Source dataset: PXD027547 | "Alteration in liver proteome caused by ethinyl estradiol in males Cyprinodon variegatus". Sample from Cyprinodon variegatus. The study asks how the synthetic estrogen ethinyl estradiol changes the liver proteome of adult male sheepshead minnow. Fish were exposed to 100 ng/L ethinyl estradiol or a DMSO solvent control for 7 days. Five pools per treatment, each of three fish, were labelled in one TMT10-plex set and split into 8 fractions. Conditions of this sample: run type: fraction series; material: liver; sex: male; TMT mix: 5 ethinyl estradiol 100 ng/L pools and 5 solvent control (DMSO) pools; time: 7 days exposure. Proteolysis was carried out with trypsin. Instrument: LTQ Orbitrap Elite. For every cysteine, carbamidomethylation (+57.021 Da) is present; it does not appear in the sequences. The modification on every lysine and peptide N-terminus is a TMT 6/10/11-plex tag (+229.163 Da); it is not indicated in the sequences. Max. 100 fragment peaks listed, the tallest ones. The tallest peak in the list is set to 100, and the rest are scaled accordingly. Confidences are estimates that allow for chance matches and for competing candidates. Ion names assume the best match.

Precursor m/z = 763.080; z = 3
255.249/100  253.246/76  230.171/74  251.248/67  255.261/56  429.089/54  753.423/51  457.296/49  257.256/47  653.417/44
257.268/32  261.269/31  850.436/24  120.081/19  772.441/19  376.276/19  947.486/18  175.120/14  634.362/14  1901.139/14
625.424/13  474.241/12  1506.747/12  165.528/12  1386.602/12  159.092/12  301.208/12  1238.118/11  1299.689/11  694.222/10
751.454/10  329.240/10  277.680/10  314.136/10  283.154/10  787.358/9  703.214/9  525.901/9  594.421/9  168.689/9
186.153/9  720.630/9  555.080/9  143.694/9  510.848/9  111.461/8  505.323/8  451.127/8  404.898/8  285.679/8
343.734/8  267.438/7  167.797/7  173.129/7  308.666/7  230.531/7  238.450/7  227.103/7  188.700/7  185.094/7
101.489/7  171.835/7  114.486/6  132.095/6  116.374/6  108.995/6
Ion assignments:
whole tag 230.171
b(2) 457.296
b(4) 653.417
y(5) 850.436
imm. F 120.081
y(1) 376.276
y(6) 947.486
y(3) 634.362
a(4) 625.424
y(6)^2 474.241
b(1) 329.240
y(2) 505.323
Top candidate: VQPVPESINFPSEEEK (0.99)
Theoretical neutral mass: 2286.2149 Da; Matched intensity: 25%; Bond coverage: 8 of 15; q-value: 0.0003; Protein: isoleucine--tRNA ligase (A0A3Q2DK28); Protein positions: 2-17; Species: Cyprinodon variegatus; Neutral mass: 2286.218 Da; Residues the ladder does not order: P3-V4, P5-F10, S12-E13